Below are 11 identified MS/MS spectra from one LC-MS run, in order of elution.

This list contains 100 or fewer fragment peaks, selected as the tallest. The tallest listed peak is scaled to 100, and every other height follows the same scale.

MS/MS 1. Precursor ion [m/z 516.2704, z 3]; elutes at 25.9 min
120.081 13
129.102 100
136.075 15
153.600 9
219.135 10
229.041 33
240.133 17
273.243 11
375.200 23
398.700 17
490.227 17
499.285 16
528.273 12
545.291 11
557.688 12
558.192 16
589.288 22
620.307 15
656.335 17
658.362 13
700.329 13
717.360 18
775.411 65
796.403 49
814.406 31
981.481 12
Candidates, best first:
1) KRMIETAQVDERA | high
Explained intensity: 18%
Bonds covered: 5 of 12
From protein: Ras-related protein Rab-21 (RAB21, Q9UL25)
Organism: Homo sapiens
Neutral mass: 1545.789 Da
What each peak is: 375.20 y3, 589.29 y5, 717.36 y6, 490.23 y4, 700.33 y6-NH3, 658.36 b5

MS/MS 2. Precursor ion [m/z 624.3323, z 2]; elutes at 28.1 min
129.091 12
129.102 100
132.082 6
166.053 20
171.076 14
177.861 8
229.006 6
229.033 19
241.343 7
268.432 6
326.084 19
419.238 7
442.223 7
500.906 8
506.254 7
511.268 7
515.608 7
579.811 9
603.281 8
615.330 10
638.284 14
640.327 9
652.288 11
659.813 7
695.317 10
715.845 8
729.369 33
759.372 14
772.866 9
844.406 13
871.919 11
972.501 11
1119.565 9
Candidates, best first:
1) KFKDPLKDGEA | very high
Explained intensity: 19%
Bonds covered: 5 of 10
From protein: V-type proton ATPase catalytic subunit A (ATP6V1A, P38606)
Organism: Homo sapiens
Neutral mass: 1246.650 Da
What each peak is: 729.37 y7, 844.41 y8, 972.50 y9, 615.33 prec-H2O++, 1119.57 y10, 579.81 b10++

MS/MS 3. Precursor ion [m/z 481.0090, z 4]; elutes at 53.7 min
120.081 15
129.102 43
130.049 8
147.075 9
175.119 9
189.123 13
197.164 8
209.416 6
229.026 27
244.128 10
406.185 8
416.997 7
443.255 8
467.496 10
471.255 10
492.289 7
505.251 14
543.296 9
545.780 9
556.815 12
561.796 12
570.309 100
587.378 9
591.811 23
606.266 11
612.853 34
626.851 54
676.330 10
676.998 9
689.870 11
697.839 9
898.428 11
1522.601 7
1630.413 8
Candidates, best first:
1) KIWDPVHRVALAEAC[Carbamidomethyl]R | high
Explained intensity: 13%
Bonds covered: 5 of 15
From protein: Tripeptidyl-peptidase 2 (TPP2, P29144)
Organism: Homo sapiens
Neutral mass: 1920.007 Da
What each peak is: 591.81 y10++, 689.87 y12++, 606.27 y5, 175.12 y1, 543.30 b4, 406.19 y3

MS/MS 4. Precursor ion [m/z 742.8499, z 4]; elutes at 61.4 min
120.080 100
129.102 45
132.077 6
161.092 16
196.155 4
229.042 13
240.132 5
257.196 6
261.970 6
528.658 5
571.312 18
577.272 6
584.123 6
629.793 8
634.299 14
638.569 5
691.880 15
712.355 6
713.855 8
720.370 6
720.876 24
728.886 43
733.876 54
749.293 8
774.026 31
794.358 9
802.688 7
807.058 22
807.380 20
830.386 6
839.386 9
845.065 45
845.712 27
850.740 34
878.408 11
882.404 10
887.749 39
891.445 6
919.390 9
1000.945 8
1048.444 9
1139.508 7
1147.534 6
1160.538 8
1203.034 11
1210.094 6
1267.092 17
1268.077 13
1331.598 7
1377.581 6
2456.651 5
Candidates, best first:
1) KKFEEFQTDMAAHEERVNEVNQFAA | high
Explained intensity: 44%
Bonds covered: 8 of 24
From protein: Spectrin alpha chain, non-erythrocytic 1 (SPTAN1, Q13813)
Organism: Homo sapiens
Neutral mass: 2967.370 Da
What each peak is: 120.08 imm. F, 845.07 b21+++, 129.10 b2++, 887.75 b22+++, 774.03 b19+++, 807.06 b20+++, 807.38 y14++, 1267.09 b21++, 161.09 y2, 1160.54 b19++, 257.20 b2, 577.27 b9++

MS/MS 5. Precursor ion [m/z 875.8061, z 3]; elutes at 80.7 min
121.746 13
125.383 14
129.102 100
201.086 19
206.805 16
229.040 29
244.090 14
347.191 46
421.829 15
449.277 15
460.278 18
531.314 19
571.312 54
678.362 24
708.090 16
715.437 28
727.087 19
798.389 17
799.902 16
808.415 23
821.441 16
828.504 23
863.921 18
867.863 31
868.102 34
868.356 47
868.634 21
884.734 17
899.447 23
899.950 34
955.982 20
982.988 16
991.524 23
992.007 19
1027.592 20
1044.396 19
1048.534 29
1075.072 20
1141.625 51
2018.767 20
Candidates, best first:
1) KRIIITGDEDVDQDQALALAIKEA | high
Explained intensity: 47%
Bonds covered: 11 of 23
From protein: Band 4.1-like protein 1 (EPB41L1, Q9H4G0)
Organism: Homo sapiens
Neutral mass: 2624.396 Da
What each peak is: 571.31 b10++, 1141.63 b10, 347.19 y3, 899.95 b16++ M+1, 715.44 y7, 678.36 b12++, 899.45 b16++, 991.52 b18++, 828.50 y8, 1075.07 b20-NH3++, 955.98 b17++, 531.31 y5, 201.09 y2-H2O, 460.28 y4, 863.92 b15++, 799.90 b14++, 982.99 b18-NH3++, 449.28 b8++, 244.09 internal DQ

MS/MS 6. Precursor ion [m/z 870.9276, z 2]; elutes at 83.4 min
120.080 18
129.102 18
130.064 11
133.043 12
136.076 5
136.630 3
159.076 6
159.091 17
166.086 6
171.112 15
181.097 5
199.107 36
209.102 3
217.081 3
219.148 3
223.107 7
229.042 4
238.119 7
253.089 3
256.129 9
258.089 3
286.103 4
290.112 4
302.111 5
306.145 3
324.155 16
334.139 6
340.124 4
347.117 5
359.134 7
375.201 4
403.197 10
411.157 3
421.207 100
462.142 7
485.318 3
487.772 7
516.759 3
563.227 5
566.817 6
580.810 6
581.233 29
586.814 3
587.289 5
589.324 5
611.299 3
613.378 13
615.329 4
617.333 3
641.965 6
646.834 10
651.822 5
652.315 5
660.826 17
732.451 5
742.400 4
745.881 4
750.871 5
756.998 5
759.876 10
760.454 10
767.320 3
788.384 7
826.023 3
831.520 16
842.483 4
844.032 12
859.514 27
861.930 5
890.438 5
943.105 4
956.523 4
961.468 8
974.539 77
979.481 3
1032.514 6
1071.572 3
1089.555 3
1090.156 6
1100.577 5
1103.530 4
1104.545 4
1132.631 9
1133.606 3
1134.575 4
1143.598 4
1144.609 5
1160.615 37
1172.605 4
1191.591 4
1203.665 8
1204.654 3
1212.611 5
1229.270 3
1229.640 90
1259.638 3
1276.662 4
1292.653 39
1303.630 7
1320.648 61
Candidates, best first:
1) KRSIQFVDWC[Carbamidomethyl]PTGF | very high
Explained intensity: 68%
Bonds covered: 10 of 13
Neutral mass: 1739.841 Da
What each peak is: 421.21 y4, 974.54 b8, 1320.65 b10, 1292.65 a10, 1160.62 b9, 199.11 internal PT, 581.23 y5, 859.51 b7, 120.08 imm. F, 159.09 imm. W, 660.83 b10++, 324.16 y3, 831.52 a7, 171.11 internal PT-CO, 613.38 b5, 133.04 imm. C(cam), 760.45 b6, 403.20 y4-H2O, 759.88 b12++, 256.13 internal PTG, 487.77 b8++, 462.14 internal DWC[Carbamidomethyl], 788.38 b13++, 1303.63 b10-NH3, 359.13 internal C[Carbamidomethyl]PT, 238.12 internal PTG-H2O, 223.11 y2, 580.81 b9++, 166.09 y1, 159.08 internal TG, 652.32 b10-NH3++, 651.82 b10-H2O++, 750.87 b12-H2O++, 563.23 y5-H2O, 181.10 internal PT-H2O, 1144.61 b9-NH3 M+1, 732.45 a6, 861.93 prec-H2O++, 302.11 internal DW, 347.12 internal WC[Carbamidomethyl], 842.48 b7-NH3, 956.52 b8-H2O, 375.20 internal QFV, 1143.60 b9-NH3, 485.32 b4, 767.32 y6, 258.09 internal C[Carbamidomethyl]P, 306.15 y3-H2O

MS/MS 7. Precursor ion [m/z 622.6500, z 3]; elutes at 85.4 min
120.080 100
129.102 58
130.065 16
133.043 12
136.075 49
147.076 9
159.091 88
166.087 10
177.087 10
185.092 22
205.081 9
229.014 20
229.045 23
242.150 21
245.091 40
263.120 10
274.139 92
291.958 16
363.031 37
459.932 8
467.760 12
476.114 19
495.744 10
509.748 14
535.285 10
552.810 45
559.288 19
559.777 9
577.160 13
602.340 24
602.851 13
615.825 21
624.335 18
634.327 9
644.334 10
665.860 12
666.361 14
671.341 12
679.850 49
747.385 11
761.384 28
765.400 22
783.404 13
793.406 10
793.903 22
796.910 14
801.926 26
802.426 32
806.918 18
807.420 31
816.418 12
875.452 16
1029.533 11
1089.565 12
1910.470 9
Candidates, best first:
1) KENDFDRLVLQYAPSA | high
Explained intensity: 32%
Bonds covered: 7 of 15
From protein: Coatomer subunit epsilon (COPE, O14579)
Organism: Homo sapiens
Neutral mass: 1864.928 Da
What each peak is: 120.08 imm. F, 274.14 y3, 679.85 b11++, 136.08 imm. Y, 761.38 b12++, 615.83 b10++, 559.29 b9++, 796.91 b13++, 509.75 b8++, 671.34 b11-NH3++, 177.09 y2

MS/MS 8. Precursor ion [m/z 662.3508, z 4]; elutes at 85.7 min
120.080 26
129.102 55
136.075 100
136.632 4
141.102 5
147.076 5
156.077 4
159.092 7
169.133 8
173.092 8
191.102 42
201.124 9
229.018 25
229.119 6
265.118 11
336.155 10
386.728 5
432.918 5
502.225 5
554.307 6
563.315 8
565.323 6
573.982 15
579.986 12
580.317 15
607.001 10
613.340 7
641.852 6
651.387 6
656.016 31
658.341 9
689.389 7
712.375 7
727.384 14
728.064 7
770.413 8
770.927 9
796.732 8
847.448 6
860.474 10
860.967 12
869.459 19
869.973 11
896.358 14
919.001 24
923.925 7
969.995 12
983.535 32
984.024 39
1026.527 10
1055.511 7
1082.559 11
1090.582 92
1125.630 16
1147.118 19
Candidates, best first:
1) KIWAREILDSRGNPTVEVDLYTA | high
Explained intensity: 59%
Bonds covered: 8 of 22
From protein: Gamma-enolase (ENO2, P09104)
Organism: Homo sapiens
Neutral mass: 2645.374 Da
What each peak is: 136.08 imm. Y, 1090.58 b19++, 191.10 y2, 983.54 b17++, 656.02 b17+++, 919.00 b16++, 1147.12 b20++, 869.46 b15++, 1125.63 b9, 580.32 b15+++ M+1, 727.38 b19+++, 579.99 b15+++, 860.97 b15-NH3++, 265.12 internal YT, 860.47 b15-H2O++, 336.16 y3-H2O, 201.12 internal TV, 173.09 y2-H2O, 770.41 b13++, 563.32 b9++, 159.09 imm. W, 554.31 b9-H2O++, 229.12 internal LD

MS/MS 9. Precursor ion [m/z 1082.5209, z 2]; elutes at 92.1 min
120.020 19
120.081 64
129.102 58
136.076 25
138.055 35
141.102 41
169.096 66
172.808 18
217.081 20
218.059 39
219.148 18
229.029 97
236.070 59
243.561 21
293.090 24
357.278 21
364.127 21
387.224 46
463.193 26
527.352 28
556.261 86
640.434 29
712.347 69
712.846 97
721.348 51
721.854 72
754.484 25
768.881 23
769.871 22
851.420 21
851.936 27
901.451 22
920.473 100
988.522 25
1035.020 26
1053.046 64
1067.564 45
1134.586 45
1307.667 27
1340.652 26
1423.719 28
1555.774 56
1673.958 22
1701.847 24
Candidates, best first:
1) KPGGSEPPAVFTGDTLFVAGC[Carbamidomethyl]G | high
Explained intensity: 55%
Bonds covered: 9 of 21
From protein: Hydroxyacylglutathione hydrolase, mitochondrial (HAGH, Q16775)
Organism: Homo sapiens
Neutral mass: 2163.027 Da
What each peak is: 920.47 b10, 712.85 b15-NH3++, 556.26 b6, 721.85 b15++ M+1, 712.35 b15-H2O++, 169.10 internal PA, 120.08 imm. F, 236.07 y2, 721.35 b15++, 1067.56 b11, 141.10 internal PA-CO, 218.06 y2-H2O, 1340.65 b14, 463.19 y5, 293.09 y3, 1701.85 b17, 768.88 b16-H2O++, 364.13 y4, 851.42 b17++, 217.08 internal SE

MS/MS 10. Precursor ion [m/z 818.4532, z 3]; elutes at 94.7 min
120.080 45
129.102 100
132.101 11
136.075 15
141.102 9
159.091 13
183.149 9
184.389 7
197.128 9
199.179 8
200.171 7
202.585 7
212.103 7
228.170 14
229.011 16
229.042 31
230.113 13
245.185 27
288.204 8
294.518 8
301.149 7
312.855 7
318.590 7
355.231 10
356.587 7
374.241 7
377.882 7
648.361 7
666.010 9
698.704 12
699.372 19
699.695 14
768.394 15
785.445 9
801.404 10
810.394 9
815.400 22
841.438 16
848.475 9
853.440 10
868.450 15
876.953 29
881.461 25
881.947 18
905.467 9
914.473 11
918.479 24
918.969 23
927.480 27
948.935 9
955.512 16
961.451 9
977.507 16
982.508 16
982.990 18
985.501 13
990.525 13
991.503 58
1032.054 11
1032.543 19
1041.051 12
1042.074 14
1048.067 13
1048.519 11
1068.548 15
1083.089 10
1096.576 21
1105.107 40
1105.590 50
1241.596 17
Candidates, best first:
1) KVPPAINQFTQALDRQTATQLL | high
Explained intensity: 20%
Bonds covered: 6 of 21
From protein: Large ribosomal subunit protein eL8 (RPL7A, P62424)
Organism: Homo sapiens
Neutral mass: 2452.338 Da
What each peak is: 120.08 imm. F, 1105.11 b20++, 245.19 y2, 1096.58 b20-NH3++, 1032.54 b19-NH3++, 228.17 b2, 990.53 b18++, 1041.05 b19++, 1032.05 b19-H2O++, 132.10 y1, 355.23 y3-H2O, 648.36 b12++

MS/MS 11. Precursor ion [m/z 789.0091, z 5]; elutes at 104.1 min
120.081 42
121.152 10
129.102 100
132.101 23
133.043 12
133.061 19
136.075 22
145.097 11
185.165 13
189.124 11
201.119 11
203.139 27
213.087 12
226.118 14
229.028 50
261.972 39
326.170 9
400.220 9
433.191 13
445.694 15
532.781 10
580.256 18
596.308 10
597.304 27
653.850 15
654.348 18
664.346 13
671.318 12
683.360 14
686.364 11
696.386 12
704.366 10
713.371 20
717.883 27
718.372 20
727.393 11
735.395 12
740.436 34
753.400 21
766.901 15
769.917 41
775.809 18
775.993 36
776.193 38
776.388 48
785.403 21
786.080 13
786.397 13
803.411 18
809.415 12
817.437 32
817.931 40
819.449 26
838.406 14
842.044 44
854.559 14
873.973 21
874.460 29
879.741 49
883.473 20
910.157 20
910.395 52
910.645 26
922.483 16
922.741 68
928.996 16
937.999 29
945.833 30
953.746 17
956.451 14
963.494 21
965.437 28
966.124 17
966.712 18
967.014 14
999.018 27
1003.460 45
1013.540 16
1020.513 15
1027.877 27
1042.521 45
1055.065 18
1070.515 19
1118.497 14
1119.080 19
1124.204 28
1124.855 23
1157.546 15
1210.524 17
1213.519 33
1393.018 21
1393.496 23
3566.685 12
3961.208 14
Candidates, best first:
1) KKVHEEEIAELQAQIQYAQISVEM[Oxidation]DVTKPDLSAAL | high
Explained intensity: 22%
Bonds covered: 14 of 34
From protein: Neurofilament light polypeptide (NEFL, P07196)
Organism: Homo sapiens
Neutral mass: 3940.009 Da
What each peak is: 129.10 b2++, 817.44 b14++, 938.00 b16++, 203.14 y2, 717.88 b12++, 597.30 b10++, 132.10 y1, 136.08 imm. Y, 753.40 b13++, 873.97 b15++, 785.40 prec-H2O^5, 1119.08 b19++, 1055.07 b18++, 654.35 b11++ M+1, 929.00 b16-H2O++, 653.85 b11++, 686.36 y7, 532.78 b9++, 400.22 internal AQIS, 326.17 internal PDL

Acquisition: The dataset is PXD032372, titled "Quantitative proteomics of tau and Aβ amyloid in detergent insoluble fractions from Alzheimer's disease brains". The sample comes from Homo sapiens. Recorded for this sample: material: frontal cortex; clinical group: Alzheimer's disease. Proteins were proteolysed with Lys-N. Mass spectrometer: Orbitrap Eclipse. Fragmentation method: HCD.